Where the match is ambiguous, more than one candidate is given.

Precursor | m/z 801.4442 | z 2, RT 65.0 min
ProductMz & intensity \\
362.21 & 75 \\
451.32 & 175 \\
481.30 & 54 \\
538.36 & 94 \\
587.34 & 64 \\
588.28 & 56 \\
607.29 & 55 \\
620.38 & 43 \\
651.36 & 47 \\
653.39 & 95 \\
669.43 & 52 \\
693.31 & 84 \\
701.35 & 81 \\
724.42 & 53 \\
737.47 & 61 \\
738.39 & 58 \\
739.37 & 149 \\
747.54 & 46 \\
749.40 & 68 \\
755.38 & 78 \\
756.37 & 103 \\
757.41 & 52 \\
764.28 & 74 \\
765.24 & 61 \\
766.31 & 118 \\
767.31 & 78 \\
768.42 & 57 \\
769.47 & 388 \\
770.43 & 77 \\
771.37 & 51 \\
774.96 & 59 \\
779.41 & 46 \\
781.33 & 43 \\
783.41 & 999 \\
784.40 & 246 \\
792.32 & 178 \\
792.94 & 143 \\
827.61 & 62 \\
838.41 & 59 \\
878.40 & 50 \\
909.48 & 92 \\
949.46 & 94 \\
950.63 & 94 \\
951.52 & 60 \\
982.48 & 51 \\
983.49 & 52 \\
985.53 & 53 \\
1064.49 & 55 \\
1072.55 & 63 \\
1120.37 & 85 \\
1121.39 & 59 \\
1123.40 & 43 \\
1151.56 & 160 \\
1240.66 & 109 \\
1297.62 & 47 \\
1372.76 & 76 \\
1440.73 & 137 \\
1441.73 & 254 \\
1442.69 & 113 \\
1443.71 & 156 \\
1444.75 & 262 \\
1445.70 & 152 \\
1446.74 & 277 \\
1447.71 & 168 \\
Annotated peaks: 451.32 is y1; 538.36 is y2; 651.36 is y3; 985.53 is y6; 1072.55 is y7; 1240.66 is y9; 362.21 is b1; 1064.49 is b8; 1151.56 is b9; 749.40 is a5; 792.32 is precursor-H2O^2+
Top candidate: (+304.21)-GPASC(+57.02)SSLSK(+304.21) [0.90]
Mods: a TMTpro tag on the N-terminus, carbamidomethylation on C5 and a TMTpro tag on K10
Share of listed intensity explained: 15%
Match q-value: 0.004
Protein: Rho guanine nucleotide exchange factor 6 (ARHGEF6, Q15052)
Residues: 549-558
Protein's organism: Homo sapiens

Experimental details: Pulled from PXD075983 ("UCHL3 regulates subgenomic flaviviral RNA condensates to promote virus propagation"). Origin (species): Homo sapiens. The sample: strain: HEK293; material: streptavidin pulldown of cell lysate; extract: biotinylated proteins (BASU proximity labelling, streptavidin enrichment); mixed conditions: ZIKV sfRNA-BoxB or control RNA motif, Zika virus or mock infection. Proteolysis was carried out with trypsin. The instrument in this experiment was Q Exactive HF; ions were fragmented by CID. Fragment masses are of low resolution, good to about 0.5 m/z.